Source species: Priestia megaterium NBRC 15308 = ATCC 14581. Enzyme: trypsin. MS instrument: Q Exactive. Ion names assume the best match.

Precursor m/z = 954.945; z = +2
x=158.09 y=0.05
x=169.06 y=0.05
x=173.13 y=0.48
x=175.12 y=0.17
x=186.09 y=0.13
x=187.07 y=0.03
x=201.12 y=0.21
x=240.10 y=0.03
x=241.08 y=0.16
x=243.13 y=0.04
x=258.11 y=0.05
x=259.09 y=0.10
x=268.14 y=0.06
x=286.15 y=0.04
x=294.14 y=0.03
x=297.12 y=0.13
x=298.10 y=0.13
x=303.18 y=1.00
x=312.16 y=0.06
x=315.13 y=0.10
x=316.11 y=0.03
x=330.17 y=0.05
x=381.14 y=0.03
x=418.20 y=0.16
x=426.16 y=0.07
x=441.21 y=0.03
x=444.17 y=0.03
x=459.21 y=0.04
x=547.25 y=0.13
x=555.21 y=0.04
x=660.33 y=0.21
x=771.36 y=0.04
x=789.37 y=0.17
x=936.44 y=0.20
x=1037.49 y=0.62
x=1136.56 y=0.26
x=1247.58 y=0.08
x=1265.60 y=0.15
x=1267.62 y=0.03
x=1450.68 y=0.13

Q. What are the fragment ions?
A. 158.09 y1-NH3; 169.06 int. EG-H2O; 173.13 a2; 175.12 y1; 186.09 int. GQ; 187.07 int. EG; 201.12 b2; 240.10 int. QE-H2O; 241.08 int. EE-H2O; 243.13 int. LE; 258.11 int. QE; 259.09 int. EE; 286.15 y3-NH3; 297.12 int. EGQ-H2O; 298.10 int. EEG-H2O; 303.18 y3; 312.16 b3-H2O; 315.13 int. EGQ; 316.11 int. EEG; 330.17 b3; 418.20 y4; 444.17 int. EEGQ; 459.21 b4; 547.25 y5; 660.33 y6; 771.36 y7-H2O; 789.37 y7; 936.44 y8; 1037.49 y9; 1136.56 y10; 1247.58 y11-H2O; 1265.60 y11; 1450.68 y13

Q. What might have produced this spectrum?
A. SLEEGQEVTFEIEDGAR - almost certain

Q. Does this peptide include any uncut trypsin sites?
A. The peptide contains none.